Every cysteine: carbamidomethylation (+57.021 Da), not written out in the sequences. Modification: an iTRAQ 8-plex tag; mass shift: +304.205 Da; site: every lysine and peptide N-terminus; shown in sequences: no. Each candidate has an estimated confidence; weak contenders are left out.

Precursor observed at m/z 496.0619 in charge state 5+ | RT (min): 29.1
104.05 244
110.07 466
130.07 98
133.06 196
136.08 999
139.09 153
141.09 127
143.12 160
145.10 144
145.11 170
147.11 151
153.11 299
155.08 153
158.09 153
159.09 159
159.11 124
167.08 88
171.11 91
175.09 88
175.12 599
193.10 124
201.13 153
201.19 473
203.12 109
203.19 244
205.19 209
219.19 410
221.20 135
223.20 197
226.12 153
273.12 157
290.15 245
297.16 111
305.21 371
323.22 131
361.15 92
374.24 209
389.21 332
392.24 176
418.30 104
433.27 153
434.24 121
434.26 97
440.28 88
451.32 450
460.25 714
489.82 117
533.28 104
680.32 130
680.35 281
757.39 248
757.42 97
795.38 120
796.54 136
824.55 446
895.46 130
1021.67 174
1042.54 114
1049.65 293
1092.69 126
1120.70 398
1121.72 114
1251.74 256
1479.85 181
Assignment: SKPGAAMVEMADGYAVDR (prob. 0.99)
Modified residues: only the fixed ones | Theoretical neutral mass: 2475.2711 Da | Precursor error: +0.8 ppm | Backbone bonds with an ion: 13 of 17 | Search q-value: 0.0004 | Source protein: RRM domain-containing protein (HNRNPL, A0ABI8AAC1) | Position in protein: 453-470 | Taxon: Felis catus
Fragment annotation: [(136.08, "imm Y"), (460.25, "y4"), (175.12, "y1"), (824.55, "b2"), (1120.70, "b6"), (305.21, "whole tag"), (389.21, "y3"), (1049.65, "b5"), (680.35, "y6"), (1251.74, "b7"), (290.15, "y2"), (104.05, "imm M"), (1479.85, "b9"), (392.24, "b1"), (1021.67, "a5"), (273.12, "y2-NH3"), (155.08, "int. PG"), (158.09, "y1-NH3"), (796.54, "a2"), (795.38, "y7"), (489.82, "b4²⁺"), (297.16, "int. PGAA"), (171.11, "int. AV")]

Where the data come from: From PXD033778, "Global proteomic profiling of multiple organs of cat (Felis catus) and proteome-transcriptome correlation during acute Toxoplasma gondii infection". The sample originates from Felis catus. Recorded for this sample: time: 7 days post-infection. Peptides were generated by digestion with trypsin. The mass spectrometer used for acquisition was TripleTOF 5600.